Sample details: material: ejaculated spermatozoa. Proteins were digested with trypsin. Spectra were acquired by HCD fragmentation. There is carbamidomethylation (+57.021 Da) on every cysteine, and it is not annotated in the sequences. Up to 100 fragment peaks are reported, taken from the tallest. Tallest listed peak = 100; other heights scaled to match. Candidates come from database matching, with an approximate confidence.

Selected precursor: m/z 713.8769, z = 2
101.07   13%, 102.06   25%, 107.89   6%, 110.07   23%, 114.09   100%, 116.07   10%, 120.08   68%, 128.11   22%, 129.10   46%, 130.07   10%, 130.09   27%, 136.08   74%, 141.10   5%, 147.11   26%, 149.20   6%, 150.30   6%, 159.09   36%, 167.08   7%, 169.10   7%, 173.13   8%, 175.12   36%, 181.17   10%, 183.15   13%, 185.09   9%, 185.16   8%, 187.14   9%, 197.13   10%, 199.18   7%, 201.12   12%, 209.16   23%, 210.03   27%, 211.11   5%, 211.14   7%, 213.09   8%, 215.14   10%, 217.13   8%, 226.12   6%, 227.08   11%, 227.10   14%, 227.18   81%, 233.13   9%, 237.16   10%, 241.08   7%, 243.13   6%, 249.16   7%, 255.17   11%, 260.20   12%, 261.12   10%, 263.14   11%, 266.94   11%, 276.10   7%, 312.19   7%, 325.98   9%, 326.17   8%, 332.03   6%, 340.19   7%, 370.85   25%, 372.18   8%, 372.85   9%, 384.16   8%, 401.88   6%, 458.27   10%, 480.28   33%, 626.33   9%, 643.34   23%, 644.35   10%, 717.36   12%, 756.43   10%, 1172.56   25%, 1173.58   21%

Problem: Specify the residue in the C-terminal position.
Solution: K, that is, lysine.

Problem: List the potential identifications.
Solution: (ac)-VLGTEELYGYLK
Match probability: 99%
Alternatives: -

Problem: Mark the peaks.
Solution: Imm-E (102.06); a1 (114.09); y1-18 (129.10); y1-17 (130.09); Imm-Y (136.08); y1 (147.11); a2 (227.18); b2-18 (237.16); b2 (255.17); y2 (260.20); b3 (312.19); EEL internal (372.18); YGY internal (384.16); y4 (480.28); y5-17 (626.33); y5 (643.34); y6 (756.43); y10 (1172.56)

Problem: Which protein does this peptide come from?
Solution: Casein kinase II subunit alpha' (CSNK2A2, P19784), residues 249 to 260.

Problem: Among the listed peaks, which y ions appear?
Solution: y1, y2, y4, y5, y6 and y10.